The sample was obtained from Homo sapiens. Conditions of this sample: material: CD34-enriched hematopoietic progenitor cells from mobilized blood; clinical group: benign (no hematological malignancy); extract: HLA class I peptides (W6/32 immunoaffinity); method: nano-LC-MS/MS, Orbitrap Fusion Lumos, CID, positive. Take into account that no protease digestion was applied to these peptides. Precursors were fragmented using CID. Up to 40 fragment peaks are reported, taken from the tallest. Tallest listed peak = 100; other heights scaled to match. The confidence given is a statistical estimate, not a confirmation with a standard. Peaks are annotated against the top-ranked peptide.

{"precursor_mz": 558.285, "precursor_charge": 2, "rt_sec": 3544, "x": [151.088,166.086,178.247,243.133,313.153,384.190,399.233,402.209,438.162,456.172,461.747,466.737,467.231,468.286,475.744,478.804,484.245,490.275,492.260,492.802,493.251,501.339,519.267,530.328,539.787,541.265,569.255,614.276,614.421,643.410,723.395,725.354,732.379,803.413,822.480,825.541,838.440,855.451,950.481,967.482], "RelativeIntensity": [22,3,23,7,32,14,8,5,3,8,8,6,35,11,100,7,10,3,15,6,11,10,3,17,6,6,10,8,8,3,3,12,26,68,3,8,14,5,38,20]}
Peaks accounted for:
166.086 → y_1
313.153 → y_2
384.190 → y_3
725.354 → y_6
519.267 → b_4
732.379 → b_6
803.413 → b_7
402.209 → b_7++
950.481 → b_8
475.744 → b_8++
466.737 → b_8-H2O++
467.231 → b_8-NH3++
Possible identities: {"RYAQNVAFF": "near certain"}
Calculated mass: 1114.5560 Da; Protein's organism: Homo sapiens; Measured neutral mass: 1114.555 Da